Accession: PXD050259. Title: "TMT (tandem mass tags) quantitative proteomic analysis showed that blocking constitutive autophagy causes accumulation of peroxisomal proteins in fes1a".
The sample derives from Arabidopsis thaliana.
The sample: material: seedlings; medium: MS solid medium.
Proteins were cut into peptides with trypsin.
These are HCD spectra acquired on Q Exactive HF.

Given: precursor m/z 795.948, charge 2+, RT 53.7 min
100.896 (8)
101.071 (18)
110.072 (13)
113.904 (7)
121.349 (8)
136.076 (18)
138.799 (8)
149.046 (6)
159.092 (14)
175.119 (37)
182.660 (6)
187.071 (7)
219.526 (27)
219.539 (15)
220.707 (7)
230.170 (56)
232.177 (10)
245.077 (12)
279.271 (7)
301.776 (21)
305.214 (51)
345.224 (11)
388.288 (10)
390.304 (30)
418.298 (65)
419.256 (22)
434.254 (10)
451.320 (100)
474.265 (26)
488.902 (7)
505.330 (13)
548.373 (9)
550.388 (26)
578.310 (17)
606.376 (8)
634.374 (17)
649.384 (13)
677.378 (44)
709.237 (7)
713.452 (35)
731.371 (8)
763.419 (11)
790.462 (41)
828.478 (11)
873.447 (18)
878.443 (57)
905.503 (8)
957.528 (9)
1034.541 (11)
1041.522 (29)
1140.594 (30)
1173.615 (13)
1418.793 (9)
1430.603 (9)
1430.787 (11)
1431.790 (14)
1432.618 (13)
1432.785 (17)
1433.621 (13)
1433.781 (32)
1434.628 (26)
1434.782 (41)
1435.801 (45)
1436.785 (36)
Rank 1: [TMTpro]-ISEEDYVK[TMTpro]
Posterior probability: 0.99
Monoisotopic mass: 1589.8798 Da
Share of listed intensity explained: 34%
Fragment ions:
100.896 (8) (none)
101.071 (18) (none)
110.072 (13) (none)
113.904 (7) (none)
121.349 (8) (none)
136.076 (18) (Y immonium)
138.799 (8) (none)
149.046 (6) (none)
159.092 (14) (none)
175.119 (37) (none)
182.660 (6) (none)
187.071 (7) (none)
219.526 (27) (none)
219.539 (15) (none)
220.707 (7) (none)
230.170 (56) (none)
232.177 (10) (none)
245.077 (12) (none)
279.271 (7) (none)
301.776 (21) (none)
305.214 (51) (cleaved tag)
345.224 (11) (none)
388.288 (10) (none)
390.304 (30) (a1)
418.298 (65) (b1)
419.256 (22) (none)
434.254 (10) (none)
451.320 (100) (y1)
474.265 (26) (none)
488.902 (7) (none)
505.330 (13) (b2)
548.373 (9) (none)
550.388 (26) (y2)
578.310 (17) (none)
606.376 (8) (a3)
634.374 (17) (b3)
649.384 (13) (none)
677.378 (44) (none)
709.237 (7) (none)
713.452 (35) (y3)
731.371 (8) (none)
763.419 (11) (b4)
790.462 (41) (none)
828.478 (11) (y4)
873.447 (18) (none)
878.443 (57) (b5)
905.503 (8) (none)
957.528 (9) (y5)
1034.541 (11) (none)
1041.522 (29) (none)
1140.594 (30) (none)
1173.615 (13) (none)
1418.793 (9) (none)
1430.603 (9) (none)
1430.787 (11) (none)
1431.790 (14) (none)
1432.618 (13) (none)
1432.785 (17) (none)
1433.621 (13) (none)
1433.781 (32) (none)
1434.628 (26) (none)
1434.782 (41) (none)
1435.801 (45) (none)
1436.785 (36) (none)